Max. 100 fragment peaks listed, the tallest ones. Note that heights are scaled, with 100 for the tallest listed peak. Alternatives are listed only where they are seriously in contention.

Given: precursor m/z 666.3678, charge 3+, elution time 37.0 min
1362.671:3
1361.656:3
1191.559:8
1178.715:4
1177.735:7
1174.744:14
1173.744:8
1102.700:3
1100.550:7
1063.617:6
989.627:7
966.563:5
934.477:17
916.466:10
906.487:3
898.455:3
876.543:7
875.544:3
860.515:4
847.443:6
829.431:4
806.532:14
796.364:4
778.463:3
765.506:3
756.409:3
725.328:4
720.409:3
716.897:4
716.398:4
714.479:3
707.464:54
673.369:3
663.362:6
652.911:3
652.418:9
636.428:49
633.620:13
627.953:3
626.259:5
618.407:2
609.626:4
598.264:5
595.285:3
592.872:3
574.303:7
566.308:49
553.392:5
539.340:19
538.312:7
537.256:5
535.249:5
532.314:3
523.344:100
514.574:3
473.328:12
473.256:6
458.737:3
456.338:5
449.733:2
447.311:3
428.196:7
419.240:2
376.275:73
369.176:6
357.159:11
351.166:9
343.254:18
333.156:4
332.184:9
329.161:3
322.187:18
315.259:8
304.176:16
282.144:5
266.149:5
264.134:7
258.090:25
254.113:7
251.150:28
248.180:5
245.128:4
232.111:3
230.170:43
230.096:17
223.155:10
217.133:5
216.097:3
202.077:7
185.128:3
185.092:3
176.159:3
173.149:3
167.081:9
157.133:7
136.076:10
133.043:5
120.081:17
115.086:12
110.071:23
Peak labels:
| m/z | ion |
|---|---|
| 376.28 | y1 +K(tmt) |
| 523.34 | y2 +F |
| 636.43 | y3 +L |
| 707.46 | y4 +A |
| 806.53 | y5 +V |
| 966.56 | y6 +C(cam) |
| 1063.62 | y7 +P |
| 532.31 | y7++ |
| 716.40 | y11++ |
| 251.15 | b2 +HL |
| 322.19 | b3 +A |
| 419.24 | b4 +P |
| 566.31 | b5 +F |
| 663.36 | b6 +P |
| 332.18 | b6++ |
| 847.44 | b8 +PS |
| 934.48 | b9 +S |
| 1191.56 | b11 +PC(cam) |
| 1361.66 | b13 +VA |
| 304.18 | b3-H2O |
| 829.43 | b8-H2O |
| 916.47 | b9-H2O |
| 458.74 | b9-H2O++ |
| 223.16 | a2 |
| 538.31 | a5 |
| 906.49 | a9 |
| 157.13 | internal LA-CO |
| 167.08 | internal PS-H2O |
| 185.09 | internal PS |
| 185.13 | internal LA |
| 217.13 | internal PF-CO |
| 230.10 | internal PC(cam)-CO |
| 245.13 | internal PF |
| 258.09 | internal PC(cam) |
| 264.13 | internal PPS-H2O |
| 282.14 | internal PPS |
| 357.16 | internal PC(cam)V |
| 369.18 | internal PPSS |
| 428.20 | internal PC(cam)VA |
| 626.26 | internal PPSSPC(cam) |
| 110.07 | imm H |
| 120.08 | imm F |
| 133.04 | imm C(cam) |
| 230.17 | tag ion |
| 716.90 | y11++ iso1 |
| 1362.67 | b13 iso1 |
Assignment: HLAPFPPSSPC(cam)VALFK(tmt) 99%
PTMs: carbamidomethylation on C11 and a TMT 6/10/11-plex tag on K16
Elemental formula: C92[13C]4H146N21[15N]O22S
Theoretical neutral mass: 1996.0807 Da
Precursor error: +0.4 ppm
Cleavages seen: 13 of 15
Order not shown by the fragments: H1-L2, P7-S8

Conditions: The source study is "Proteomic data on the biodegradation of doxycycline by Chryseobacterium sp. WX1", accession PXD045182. Source organism: Chryseobacterium sp. P567. The sample: strain: WX1; material: cells; time: 24 h; medium: doxycycline degradation medium. The proteins were cleaved with trypsin. Acquired on Orbitrap Exploris 480 with HCD.